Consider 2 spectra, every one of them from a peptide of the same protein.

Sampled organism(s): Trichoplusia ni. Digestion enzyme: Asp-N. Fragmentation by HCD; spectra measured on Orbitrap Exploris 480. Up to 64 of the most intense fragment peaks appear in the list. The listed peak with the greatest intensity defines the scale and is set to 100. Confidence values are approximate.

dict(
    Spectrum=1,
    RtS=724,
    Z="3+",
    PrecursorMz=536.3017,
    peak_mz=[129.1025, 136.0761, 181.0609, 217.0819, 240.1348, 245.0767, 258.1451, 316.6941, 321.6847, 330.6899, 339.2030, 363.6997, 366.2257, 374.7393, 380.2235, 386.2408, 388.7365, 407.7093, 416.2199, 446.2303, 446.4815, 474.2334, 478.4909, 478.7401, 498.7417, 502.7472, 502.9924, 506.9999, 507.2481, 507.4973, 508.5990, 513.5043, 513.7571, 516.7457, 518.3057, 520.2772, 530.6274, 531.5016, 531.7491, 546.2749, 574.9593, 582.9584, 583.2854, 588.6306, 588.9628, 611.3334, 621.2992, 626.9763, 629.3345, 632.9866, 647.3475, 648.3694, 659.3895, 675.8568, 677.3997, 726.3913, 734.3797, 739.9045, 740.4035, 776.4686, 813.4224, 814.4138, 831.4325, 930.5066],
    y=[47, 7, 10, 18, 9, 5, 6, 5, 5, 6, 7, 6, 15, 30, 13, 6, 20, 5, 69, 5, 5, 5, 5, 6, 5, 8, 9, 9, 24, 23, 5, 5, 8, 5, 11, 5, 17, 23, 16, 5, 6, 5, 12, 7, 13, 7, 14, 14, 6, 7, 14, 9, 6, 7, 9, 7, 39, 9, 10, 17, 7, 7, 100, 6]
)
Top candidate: KKEKYVPSEQRKS
Reliability: high
Not ruled out: -
Ion assignments: 831.4325: y7, 416.2199: y7^2, 129.1025: b2^2, 734.3797: y6, 388.7365: b6^2, 217.0819: internal SE, 530.6274: precursor-17^3, 776.4686: b6, 647.3475: y5, 380.2235: b6-17^2, 518.3057: y4, 740.4035: y12^2+i, 240.1348: internal KE-18, 739.9045: y12^2, 677.3997: b5, 136.0761: immonium Y, 339.2030: b5^2, 813.4224: y7-18, 814.4138: y7-17, 611.3334: y10^2, 726.3913: internal PSEQRK, 675.8568: y11^2, 629.3345: y5-18, 930.5066: y8, 258.1451: internal KE, 386.2408: b3, 330.6899: b5-17^2, 659.3895: b5-18, 407.7093: y7-17^2, 520.2772: internal EKYV

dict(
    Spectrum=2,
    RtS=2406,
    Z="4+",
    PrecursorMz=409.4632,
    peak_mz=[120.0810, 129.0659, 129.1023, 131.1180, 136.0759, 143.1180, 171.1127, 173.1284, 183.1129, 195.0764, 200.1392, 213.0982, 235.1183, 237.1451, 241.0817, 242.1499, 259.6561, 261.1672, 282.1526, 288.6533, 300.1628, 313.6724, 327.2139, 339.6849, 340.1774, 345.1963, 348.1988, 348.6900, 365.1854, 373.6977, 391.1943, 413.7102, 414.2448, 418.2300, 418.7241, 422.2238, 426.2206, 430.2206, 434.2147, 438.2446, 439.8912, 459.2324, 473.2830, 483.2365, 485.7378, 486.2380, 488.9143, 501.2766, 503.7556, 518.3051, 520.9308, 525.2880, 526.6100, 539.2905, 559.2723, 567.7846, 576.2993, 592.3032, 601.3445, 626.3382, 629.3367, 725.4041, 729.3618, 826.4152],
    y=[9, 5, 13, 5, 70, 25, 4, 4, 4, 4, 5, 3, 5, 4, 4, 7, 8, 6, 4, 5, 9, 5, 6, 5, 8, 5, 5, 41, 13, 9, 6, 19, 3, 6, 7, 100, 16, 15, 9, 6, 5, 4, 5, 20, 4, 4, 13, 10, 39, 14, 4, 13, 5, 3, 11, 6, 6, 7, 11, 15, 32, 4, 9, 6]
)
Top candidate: GLRSSQYPHRMRF
Reliability: high
Not ruled out: -
Ion assignments: 422.2238: y6^2, 136.0759: immonium Y, 503.7556: y7^2, 629.3367: b6, 143.1180: a2, 413.7102: y6-17^2, 488.9143: y11^3, 365.1854: y5-17^2, 601.3445: a6, 559.2723: y8-17^2, 501.2766: b5, 729.3618: y5-17, 120.0810: immonium F, 373.6977: y5^2, 592.3032: y4-17, 567.7846: y8^2, 327.2139: b3, 826.4152: y6-17, 473.2830: a5, 235.1183: internal PH, 526.6100: y12^3, 171.1127: b2, 459.2324: internal RSSQ, 414.2448: b4

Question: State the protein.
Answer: Large ribosomal subunit protein eL6 (LOC113503104, A0A7E5WJ27).

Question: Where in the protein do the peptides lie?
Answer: KKEKYVPSEQRKS (217-229), GLRSSQYPHRMRF (260-272).

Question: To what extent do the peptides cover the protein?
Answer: 10% of the protein: 26 of 272 residues.